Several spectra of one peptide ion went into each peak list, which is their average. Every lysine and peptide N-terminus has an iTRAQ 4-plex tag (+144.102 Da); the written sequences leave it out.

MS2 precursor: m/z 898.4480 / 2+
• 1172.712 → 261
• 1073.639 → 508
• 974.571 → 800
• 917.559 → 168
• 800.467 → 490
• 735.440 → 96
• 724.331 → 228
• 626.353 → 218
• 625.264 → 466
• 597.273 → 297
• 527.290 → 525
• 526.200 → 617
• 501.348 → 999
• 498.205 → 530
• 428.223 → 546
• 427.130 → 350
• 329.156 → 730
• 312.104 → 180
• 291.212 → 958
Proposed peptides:
* S(ph)DVVVGSIFS(ph)PIK, probability 55%
* S(ph)DVVVGS(ph)IFSPIK, probability 45%
Matched peaks, taking the likeliest candidate:
291.212	y1
312.104	b1
329.156	b2-H3PO4
427.130	b2
428.223	b3-H3PO4
498.205	a3
501.348	y3
526.200	b3
527.290	b4-H3PO4
597.273	a4
625.264	b4
626.353	b5-H3PO4
724.331	b5
917.559	y7-H3PO4
974.571	y8-H3PO4
1073.639	y9-H3PO4
1172.712	y10-H3PO4

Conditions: The sample comes from Plasmodium falciparum. The data were collected using HCD fragmentation.